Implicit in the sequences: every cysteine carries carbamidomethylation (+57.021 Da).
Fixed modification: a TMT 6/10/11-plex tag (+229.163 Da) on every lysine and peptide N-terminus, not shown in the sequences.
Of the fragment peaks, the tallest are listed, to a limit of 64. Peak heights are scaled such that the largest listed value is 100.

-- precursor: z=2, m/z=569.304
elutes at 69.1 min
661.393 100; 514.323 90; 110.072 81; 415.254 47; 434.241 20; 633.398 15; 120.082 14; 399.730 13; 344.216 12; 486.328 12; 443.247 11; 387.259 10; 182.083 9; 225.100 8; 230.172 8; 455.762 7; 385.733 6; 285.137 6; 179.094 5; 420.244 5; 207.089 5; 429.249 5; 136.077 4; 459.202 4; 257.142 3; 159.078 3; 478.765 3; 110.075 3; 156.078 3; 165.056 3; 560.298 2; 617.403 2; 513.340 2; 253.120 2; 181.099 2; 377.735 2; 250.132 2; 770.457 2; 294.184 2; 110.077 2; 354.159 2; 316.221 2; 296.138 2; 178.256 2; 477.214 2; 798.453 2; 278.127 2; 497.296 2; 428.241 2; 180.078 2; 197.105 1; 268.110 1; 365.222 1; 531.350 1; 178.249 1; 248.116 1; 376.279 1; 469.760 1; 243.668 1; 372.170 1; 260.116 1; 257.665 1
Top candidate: NAVFHSAY
Probability: 0.99
Mods: only the fixed ones | Elemental formula: C50[13C]4H77N12[15N]O14 | Bonds covered: 7 of 7 | Organism: Desulfitobacterium hafniense | Specificity: one end was not made by the enzyme | Residues the ladder does not order: none
Marked peaks: 182.083 y1, 253.120 y2, 477.214 y4, 344.216 b1, 415.254 b2, 514.323 b3, 661.393 b4, 798.453 b5, 399.730 b5(2+), 443.247 b6(2+), 478.765 b7(2+), 459.202 y4-H2O, 497.296 b3-NH3, 434.241 b6-H2O(2+), 469.760 b7-H2O(2+), 316.221 a1, 387.259 a2, 486.328 a3, 633.398 a4, 770.457 a5, 560.298 precursor-H2O(2+), 159.078 internal SA, 197.105 internal HS-CO, 207.089 internal HS-H2O, 225.100 internal HS, 257.142 internal FH-CO, 278.127 internal HSA-H2O, 285.137 internal FH, 296.138 internal HSA, 354.159 internal FHS-H2O, 372.170 internal FHS, 110.072 immonium H, 120.082 immonium F, 136.077 immonium Y, 230.172 whole tag

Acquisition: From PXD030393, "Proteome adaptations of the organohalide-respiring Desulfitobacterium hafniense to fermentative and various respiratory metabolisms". The sample was taken from Desulfitobacterium hafniense DCB-2. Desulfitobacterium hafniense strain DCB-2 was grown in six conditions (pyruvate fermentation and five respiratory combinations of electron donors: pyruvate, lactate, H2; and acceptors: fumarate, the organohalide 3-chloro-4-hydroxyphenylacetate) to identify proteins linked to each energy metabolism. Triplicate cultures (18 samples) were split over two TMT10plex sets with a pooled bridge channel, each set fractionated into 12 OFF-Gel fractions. Sample details: strain: DCB-2; material: cells; extract: OFF-Gel peptide fraction; fraction: 10. Peptides were generated by digestion with trypsin. Setup: Orbitrap Fusion Lumos, HCD.